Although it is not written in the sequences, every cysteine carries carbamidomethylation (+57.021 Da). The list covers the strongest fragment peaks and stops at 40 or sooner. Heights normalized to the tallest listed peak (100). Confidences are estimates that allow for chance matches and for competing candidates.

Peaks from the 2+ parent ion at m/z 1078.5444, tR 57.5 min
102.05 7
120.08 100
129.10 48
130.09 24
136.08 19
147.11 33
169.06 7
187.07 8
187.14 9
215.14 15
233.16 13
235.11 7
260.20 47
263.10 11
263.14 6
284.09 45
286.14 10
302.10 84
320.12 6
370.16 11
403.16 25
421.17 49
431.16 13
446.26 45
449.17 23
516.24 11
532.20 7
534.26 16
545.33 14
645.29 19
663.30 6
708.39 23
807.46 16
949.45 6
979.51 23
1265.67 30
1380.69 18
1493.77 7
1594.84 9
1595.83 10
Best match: EGDFITLDGTKGDVYVGELK 0.99
Modifications: none
Elemental formula: C96H150N22O34
Monoisotopic mass: 2155.0685 Da
Intensity explained: 89%
Bonds covered: 14 of 19
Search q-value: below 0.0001
Protein match: Pyruvate, phosphate dikinase (HMPREF9195_01459, A0AA87NQM2)
Precursor neutral mass: 2155.074 Da
Peaks accounted for:
102.05 7 a1+
120.08 100 immonium F
129.10 48 y1-H2O+
130.09 24 y1-NH3+
136.08 19 immonium Y
147.11 33 y1+
169.06 7 b2-H2O+
187.07 8 b2+
187.14 9 internal-IT-CO
215.14 15 internal-IT
233.16 13 ?
235.11 7 internal-DF-CO
260.20 47 y2+
263.10 11 internal-DF
263.14 6 internal-VY
284.09 45 b3-H2O+
286.14 10 internal-LDG
302.10 84 b3+
320.12 6 internal-GDF
370.16 11 ?
403.16 25 ?
421.17 49 a4+
431.16 13 b4-H2O+
446.26 45 y4+
449.17 23 b4+
516.24 11 ?
532.20 7 ?
534.26 16 ?
545.33 14 y5+
645.29 19 b6-H2O+
663.30 6 b6+
708.39 23 y6+
807.46 16 y7+
949.45 6 ?
979.51 23 y9+
1265.67 30 y12+
1380.69 18 y13+
1493.77 7 y14+
1594.84 9 y15+
1595.83 10 ?

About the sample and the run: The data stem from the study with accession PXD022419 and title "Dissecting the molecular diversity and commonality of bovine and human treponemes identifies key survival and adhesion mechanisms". Proteolytic enzyme: trypsin. Mass spectrometer: Q Exactive.